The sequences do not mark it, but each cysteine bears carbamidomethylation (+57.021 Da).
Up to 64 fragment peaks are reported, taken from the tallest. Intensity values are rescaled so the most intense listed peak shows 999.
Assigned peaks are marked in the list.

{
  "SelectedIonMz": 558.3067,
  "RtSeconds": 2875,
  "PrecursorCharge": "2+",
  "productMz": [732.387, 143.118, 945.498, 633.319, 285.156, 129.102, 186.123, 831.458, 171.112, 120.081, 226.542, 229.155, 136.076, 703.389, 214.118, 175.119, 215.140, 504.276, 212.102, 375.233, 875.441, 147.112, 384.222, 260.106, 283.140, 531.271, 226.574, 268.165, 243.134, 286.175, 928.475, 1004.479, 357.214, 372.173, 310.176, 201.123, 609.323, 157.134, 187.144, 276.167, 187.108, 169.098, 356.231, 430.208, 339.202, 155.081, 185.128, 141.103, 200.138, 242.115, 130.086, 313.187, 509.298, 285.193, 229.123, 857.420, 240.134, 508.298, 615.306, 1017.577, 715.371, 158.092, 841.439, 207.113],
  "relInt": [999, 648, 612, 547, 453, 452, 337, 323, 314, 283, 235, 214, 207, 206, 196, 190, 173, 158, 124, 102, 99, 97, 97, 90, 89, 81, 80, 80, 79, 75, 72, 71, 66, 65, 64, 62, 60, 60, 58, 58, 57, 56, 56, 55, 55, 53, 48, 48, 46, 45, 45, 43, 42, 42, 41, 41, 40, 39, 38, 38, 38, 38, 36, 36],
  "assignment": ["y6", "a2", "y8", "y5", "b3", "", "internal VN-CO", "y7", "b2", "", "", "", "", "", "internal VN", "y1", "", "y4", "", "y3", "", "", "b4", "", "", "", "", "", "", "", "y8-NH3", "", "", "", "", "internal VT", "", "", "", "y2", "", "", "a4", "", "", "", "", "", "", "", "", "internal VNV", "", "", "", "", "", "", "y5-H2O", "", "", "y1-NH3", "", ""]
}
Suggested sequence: AVNVVEEVTR
How sure: 0.99
Modified residues: none
Chemical formula: C47H82N14O17
Calculated monoisotopic mass: 1114.5982 Da
Precursor error: +0.5 ppm
Share of listed intensity explained: 57%
Cleavages seen: 8 of 9
Protein: Pentulose/hexulose kinase (Ferpe_0137, H9U9U9)
Location: 400-409
Taxon: Fervidobacterium pennivorans

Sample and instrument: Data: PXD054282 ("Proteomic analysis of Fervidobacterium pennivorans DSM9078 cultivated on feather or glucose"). Taxon: Fervidobacterium pennivorans DSM 9078. Sample details: strain: DSM 9078; genome: CP003260. Proteins were proteolysed with trypsin. Mass spectrometer used: Orbitrap Exploris 480.